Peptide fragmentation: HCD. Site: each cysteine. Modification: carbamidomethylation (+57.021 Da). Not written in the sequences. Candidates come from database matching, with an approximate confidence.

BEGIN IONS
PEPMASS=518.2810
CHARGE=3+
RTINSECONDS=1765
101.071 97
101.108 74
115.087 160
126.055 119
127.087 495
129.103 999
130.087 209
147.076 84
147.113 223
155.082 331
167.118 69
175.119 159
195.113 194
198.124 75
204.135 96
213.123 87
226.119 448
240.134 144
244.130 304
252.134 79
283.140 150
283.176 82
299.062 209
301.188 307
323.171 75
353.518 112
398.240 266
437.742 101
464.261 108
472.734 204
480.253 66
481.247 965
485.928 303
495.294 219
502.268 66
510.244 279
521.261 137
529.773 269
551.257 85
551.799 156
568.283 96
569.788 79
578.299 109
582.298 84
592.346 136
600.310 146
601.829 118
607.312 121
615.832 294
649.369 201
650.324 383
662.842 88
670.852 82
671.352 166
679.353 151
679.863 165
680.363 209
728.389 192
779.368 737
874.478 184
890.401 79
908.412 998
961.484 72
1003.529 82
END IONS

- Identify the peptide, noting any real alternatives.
    PPQGGNKPQGPPPPGK 0.99

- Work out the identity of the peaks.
  101.071 is immonium Q | 101.108 is immonium K | 129.103 is y1-H2O | 130.087 is y1-NH3 | 147.113 is y1 | 167.118 is a2 | 195.113 is b2 | 204.135 is y2 | 252.134 is int(GPP) | 283.140 is int(PQG) | 283.176 is y3-H2O | 301.188 is y3 | 323.171 is b3 | 398.240 is y4 | 437.742 is y9^2 | 472.734 is b10-NH3^2 | 481.247 is b10^2 | 485.928 is y15^3 | 495.294 is y5 | 521.261 is b11-NH3^2 | 529.773 is b11^2 | 551.257 is b6 | 569.788 is b12-NH3^2 | 578.299 is b12^2 | 582.298 is int(PQGGNK) | 592.346 is y6 | 615.832 is y13^2 | 649.369 is y7 | 671.352 is y14-NH3^2 | 679.353 is b7 | 679.863 is y14^2 | 680.363 is y14^2 13C | 728.389 is y15^2 | 874.478 is y9 | 961.484 is b10